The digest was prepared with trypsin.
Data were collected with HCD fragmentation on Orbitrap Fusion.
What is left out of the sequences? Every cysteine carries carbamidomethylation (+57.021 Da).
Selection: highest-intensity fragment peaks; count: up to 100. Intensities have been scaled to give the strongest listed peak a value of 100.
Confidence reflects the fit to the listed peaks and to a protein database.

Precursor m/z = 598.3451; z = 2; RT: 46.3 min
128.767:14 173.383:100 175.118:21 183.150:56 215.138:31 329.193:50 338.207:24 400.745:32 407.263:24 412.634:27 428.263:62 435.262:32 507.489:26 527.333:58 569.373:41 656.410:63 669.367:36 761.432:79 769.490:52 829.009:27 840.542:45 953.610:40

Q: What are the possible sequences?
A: [Gln->pyro-Glu]-QLPIYAVVPGR - 0.99

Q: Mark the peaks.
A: y1 175.118; y3 329.193; y4 428.263; b4 435.262; y5 527.333; b6 669.367; y7 761.432

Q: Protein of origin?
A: Phenylalanine--tRNA ligase alpha subunit (pheS, A0A0D8FTR1), residues 196 to 206.